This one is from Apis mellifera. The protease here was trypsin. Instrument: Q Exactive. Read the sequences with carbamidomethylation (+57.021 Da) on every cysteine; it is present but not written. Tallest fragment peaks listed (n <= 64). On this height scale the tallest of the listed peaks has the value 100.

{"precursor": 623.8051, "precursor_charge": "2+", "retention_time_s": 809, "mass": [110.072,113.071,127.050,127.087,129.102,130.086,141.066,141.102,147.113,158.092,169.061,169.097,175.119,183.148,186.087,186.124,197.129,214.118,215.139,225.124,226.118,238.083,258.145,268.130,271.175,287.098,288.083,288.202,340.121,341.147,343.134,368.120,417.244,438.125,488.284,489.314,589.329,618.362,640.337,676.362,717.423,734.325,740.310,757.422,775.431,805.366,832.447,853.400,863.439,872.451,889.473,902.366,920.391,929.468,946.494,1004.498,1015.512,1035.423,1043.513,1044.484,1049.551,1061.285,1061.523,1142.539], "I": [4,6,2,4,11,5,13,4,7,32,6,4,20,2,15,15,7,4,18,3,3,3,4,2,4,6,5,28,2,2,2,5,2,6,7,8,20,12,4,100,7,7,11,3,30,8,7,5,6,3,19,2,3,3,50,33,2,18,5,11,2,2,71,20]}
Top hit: NAN[+0.9840]GNVSTAELR
Match confidence: 99%
Modifications: deamidation on N3 | Calculated monoisotopic mass: 1245.5949 Da | Error: +0.6 ppm | Intensity explained: 61% | Bonds covered: 10 of 11 | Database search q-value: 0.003 | From protein: Succinate dehydrogenase [ubiquinone] flavoprotein subunit, mitochondrial (LOC550667, A0A7M7R990) | Residues: 498-509 | Protein's organism: Apis mellifera | Neutral mass: 1245.596 Da | Residues whose order the peaks leave open: N1-A2
Peak identities: 175.119 = y1; 288.202 = y2; 417.244 = y3; 488.284 = y4; 589.329 = y5; 676.362 = y6; 775.431 = y7; 889.473 = y8; 946.494 = y9; 1061.523 = y10; 186.087 = b2; 271.175 = y2-NH3; 757.422 = y7-H2O; 872.451 = y8-NH3; 929.468 = y9-NH3; 1043.513 = y10-H2O; 169.061 = b2-NH3; 340.121 = b4-H2O; 158.092 = a2; 186.124 = int NV-CO; 214.118 = int NV; 287.098 = int N[+0.9840]GN